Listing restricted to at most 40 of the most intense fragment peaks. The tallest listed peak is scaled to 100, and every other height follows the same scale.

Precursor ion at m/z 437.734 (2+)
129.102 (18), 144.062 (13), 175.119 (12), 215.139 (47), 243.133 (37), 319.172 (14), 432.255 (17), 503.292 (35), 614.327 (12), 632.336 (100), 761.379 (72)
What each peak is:
y1 175.119
y3 319.172
y4 432.255
y5 503.292
y6 632.336
y7 761.379
b2 243.133
y6-18 614.327
a2 215.139
Potential peptides:
* IEEALGSR (prob. 99%)
PTMs: none
Elemental formula: C36H63N11O14
Share of listed intensity explained: 92%
Bonds covered: 6 of 7
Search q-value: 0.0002
Protein: Enolase (eno, Q9KPC5)
Protein positions: 413-420
Organism: Vibrio cholerae
Residues the ladder does not order: G6-S7

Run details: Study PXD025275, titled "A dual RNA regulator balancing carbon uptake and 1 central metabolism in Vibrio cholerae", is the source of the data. Species sampled: Vibrio cholerae O1 biovar El Tor str. N16961. Proteolytic enzyme: trypsin. Mass spectrometer: Q Exactive Plus. Fragmentation method: HCD.